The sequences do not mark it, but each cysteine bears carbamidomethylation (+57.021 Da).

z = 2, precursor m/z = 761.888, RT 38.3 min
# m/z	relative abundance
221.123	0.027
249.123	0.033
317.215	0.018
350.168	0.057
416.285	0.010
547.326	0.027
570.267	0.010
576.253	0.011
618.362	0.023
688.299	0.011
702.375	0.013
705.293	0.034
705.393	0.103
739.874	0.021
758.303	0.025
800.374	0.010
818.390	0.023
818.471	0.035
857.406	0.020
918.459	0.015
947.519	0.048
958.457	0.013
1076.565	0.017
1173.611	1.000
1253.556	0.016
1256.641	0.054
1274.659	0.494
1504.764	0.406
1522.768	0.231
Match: TFTPEEISAMVLGK, 99%
Modifications: none
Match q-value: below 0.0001
Species: Periconia digitata
Stretches of unproven order: T1-F2, L12-K14
Fragment ions: y11 1173.611, y12 1274.659, precursor 1522.768, y7 705.393, b3 350.168, y12-H2O 1256.641, y9 947.519, y8 818.471, b2 249.123, y5 547.326, y6 618.362, b7 818.390, y3 317.215, y10 1076.565, b9-H2O 958.457, b7-H2O 800.374, y4 416.285

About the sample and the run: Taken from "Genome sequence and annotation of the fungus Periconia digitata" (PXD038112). The sample derives from Periconia digitata. Digestion of the proteins employed trypsin. The experiment used timsTOF Pro as its mass spectrometer.